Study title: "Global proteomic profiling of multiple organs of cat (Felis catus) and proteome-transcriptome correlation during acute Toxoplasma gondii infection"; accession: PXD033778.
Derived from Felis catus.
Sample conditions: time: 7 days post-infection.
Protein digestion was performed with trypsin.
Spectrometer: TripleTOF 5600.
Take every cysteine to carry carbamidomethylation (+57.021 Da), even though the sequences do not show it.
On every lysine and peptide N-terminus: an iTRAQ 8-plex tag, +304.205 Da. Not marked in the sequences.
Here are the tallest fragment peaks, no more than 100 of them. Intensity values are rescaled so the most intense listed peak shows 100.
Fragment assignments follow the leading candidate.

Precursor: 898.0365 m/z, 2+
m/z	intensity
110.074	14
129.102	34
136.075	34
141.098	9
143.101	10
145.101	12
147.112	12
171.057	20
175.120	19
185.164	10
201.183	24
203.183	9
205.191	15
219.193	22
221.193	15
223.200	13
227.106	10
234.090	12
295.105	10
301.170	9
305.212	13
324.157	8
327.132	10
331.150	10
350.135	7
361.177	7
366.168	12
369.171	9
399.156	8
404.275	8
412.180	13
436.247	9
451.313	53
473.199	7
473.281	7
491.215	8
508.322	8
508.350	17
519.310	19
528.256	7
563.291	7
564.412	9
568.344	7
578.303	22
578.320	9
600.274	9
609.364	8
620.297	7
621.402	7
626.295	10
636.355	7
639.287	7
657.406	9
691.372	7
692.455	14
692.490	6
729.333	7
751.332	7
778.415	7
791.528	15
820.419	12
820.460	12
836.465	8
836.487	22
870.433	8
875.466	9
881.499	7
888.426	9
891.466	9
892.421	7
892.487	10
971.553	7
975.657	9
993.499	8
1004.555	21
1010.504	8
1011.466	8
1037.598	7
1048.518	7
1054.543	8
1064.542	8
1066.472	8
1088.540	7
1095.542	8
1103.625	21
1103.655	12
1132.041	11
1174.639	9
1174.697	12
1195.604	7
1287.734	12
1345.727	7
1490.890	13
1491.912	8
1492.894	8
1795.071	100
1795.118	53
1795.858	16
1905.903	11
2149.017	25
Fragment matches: 451.313 (y1), 508.350 (y2), 692.455 (y4), 791.528 (y5), 975.657 (y7), 578.303 (b3), 820.419 (b5), 891.466 (b6), 1004.555 (b7), 1103.625 (b8), 1174.639 (b9), 1287.734 (b10), 1795.071 (precursor), 305.212 (cleaved tag)
Proposed peptides:
1) GTDLEALVAIGK (confident)
Modifications: only the fixed ones
Elemental formula: C66[13C]14H139N19[15N]2O24
Cleavages seen: 8 of 11
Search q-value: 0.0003
Protein match: NBAS subunit of NRZ tethering complex (NBAS, A0ABI7XAN0)
Residues: 608-619
Taxon: Felis catus
Precursor neutral mass: 1794.058 Da
Order not fixed by the main ion series: G1-D3, L4-E5